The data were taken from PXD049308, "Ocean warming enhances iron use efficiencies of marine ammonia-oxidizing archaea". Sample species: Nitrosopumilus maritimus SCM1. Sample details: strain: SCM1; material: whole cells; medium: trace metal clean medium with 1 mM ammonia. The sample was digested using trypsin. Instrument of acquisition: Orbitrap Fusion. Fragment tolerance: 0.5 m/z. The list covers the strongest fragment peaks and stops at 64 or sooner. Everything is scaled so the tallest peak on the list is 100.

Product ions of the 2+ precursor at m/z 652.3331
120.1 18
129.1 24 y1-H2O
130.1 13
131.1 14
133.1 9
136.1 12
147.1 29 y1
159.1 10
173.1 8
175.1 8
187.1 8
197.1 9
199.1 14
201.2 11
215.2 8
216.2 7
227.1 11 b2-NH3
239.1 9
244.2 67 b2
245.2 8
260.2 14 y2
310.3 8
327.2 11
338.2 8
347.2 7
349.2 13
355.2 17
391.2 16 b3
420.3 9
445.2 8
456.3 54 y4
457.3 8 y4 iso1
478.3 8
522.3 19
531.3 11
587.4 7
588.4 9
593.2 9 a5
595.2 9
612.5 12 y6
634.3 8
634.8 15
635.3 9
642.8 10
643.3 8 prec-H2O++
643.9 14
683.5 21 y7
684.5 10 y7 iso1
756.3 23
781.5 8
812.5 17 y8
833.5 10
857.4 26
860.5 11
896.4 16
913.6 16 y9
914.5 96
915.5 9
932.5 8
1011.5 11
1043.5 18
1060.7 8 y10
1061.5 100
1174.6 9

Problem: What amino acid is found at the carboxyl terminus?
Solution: Residue: lysine (K).

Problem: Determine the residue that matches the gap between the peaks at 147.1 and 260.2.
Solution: The gap comes to 113.1. The residue that fits is leucine or isoleucine (L/I), residue mass 113.1.

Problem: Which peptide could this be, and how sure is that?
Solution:
1. DQM(ox)TEAGVPVLK	very high, 99%

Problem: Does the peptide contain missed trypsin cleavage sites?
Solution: None were missed.

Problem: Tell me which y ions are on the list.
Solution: y1, y2, y4, y6, y7, y8, y9 and y10.